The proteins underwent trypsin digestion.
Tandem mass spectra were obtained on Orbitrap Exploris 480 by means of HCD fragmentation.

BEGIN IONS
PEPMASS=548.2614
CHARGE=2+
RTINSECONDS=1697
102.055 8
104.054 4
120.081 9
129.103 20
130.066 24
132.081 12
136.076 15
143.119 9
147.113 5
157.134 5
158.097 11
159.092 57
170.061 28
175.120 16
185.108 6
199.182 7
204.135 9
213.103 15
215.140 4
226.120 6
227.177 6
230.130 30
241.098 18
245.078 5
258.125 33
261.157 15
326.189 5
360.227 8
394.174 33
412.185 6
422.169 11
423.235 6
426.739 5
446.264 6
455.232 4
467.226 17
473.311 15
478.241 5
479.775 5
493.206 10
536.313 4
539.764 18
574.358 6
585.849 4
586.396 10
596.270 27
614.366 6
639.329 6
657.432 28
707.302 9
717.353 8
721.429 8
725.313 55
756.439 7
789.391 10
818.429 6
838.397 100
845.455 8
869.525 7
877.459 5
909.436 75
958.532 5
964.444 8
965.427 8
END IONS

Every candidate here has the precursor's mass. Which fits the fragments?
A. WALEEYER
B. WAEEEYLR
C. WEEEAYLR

(A)
Tally of matched b and y ions: 7 for A, 4 for B and 2 for C.

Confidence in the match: 0.99
Peak assignments: 102.055 immonium E, 136.076 immonium Y, 159.092 immonium W, 175.120 y1, 230.130 a2, 258.125 b2, 467.226 y3, 596.270 y4, 707.302 y5-H2O, 725.313 y5, 838.397 y6, 909.436 y7
Likely co-fragmented peptide: RPDGSYIKFDENAAVIIKDDKSPR/5 at m/z 547.69, with 717.353 y6, 789.391 b7, 845.455 y7, 958.532 y8